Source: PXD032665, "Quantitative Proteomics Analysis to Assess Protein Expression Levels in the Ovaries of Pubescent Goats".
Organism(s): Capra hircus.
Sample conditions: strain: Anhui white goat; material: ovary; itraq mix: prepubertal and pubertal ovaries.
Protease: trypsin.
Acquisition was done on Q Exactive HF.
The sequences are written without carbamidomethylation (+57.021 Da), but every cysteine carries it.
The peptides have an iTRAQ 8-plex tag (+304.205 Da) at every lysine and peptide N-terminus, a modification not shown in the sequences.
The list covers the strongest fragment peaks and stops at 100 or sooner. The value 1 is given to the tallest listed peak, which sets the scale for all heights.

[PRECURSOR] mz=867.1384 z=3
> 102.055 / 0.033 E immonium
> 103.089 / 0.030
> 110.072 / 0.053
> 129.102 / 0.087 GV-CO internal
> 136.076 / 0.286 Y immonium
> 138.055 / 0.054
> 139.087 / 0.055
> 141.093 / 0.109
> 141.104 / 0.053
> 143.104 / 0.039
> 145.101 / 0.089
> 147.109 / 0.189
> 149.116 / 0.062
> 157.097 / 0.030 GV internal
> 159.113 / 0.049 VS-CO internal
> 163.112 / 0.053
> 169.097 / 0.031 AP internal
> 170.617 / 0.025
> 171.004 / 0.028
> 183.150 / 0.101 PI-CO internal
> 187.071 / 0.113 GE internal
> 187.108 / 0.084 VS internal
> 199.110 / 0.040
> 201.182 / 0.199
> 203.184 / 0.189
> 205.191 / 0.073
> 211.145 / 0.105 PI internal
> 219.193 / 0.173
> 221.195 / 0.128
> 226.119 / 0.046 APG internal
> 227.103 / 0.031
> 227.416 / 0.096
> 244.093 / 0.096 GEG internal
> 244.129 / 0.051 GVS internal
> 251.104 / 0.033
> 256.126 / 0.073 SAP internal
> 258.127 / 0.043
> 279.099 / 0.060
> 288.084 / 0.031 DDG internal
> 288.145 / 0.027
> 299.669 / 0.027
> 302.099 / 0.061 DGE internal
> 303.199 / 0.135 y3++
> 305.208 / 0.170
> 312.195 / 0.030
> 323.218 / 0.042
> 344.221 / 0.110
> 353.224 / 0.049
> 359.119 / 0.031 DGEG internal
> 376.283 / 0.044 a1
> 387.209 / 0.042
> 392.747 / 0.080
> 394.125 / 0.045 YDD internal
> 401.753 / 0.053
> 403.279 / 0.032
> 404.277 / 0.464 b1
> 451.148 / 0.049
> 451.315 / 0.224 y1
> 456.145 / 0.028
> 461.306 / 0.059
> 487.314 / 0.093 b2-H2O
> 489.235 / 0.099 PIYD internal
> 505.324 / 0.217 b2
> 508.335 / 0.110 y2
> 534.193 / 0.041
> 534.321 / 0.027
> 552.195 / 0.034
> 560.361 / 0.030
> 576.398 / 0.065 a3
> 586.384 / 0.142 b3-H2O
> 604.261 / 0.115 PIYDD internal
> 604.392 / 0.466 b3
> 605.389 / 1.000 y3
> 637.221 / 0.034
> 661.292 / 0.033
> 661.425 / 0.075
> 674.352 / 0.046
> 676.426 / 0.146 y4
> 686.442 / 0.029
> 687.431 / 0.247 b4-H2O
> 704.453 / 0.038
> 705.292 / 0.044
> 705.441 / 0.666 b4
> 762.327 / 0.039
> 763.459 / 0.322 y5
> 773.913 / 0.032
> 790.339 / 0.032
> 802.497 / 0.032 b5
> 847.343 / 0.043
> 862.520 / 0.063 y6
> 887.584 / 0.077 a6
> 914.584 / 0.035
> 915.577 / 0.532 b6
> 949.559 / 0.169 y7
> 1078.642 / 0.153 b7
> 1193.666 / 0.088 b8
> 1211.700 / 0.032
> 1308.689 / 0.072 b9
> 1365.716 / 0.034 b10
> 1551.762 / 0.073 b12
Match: VTVTPIYDDGEGVSVSAPGK (99%)
Modifications: only the fixed ones
Formula: C101[13C]14H187N27[15N]2O38
Theoretical neutral mass: 2598.4002 Da
Explained intensity: 68%
Bonds covered: 18 of 19
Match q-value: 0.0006
Neutral mass: 2598.393 Da
Stretches of unproven order: E11-G12